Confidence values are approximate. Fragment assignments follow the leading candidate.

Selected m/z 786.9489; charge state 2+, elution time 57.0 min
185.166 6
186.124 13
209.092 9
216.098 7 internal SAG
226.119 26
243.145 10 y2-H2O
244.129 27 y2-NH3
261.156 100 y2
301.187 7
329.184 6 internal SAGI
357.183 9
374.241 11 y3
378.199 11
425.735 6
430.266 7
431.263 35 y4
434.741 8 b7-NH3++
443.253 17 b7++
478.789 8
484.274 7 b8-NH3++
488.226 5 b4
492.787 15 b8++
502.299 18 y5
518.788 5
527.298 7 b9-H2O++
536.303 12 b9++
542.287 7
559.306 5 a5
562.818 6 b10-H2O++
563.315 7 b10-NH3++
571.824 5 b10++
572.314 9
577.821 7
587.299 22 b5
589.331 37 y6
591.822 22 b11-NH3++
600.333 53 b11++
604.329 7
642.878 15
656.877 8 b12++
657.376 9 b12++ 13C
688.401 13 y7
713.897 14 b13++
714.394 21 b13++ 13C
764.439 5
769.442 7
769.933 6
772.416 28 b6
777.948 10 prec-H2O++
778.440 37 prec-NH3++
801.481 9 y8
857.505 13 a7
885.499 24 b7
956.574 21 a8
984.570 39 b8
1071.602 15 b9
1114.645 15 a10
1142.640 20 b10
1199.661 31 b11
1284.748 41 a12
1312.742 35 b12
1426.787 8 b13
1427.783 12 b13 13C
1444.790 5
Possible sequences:
1) RAEMVK[+57.0215]LVSAGINK [fairly high]
Mods: carbamidomethylation on K6
Explained intensity: 83%
Backbone bonds with an ion: 10 of 13
Measured neutral mass: 1571.883 Da

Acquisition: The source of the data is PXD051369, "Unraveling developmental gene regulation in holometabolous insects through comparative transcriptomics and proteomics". Organism of origin: Bombyx mori. Sample details: material: whole animal; time: egg, freshly laid (white); stage: egg. Protease used: trypsin. Instrument = Orbitrap Exploris 480; fragmentation = HCD.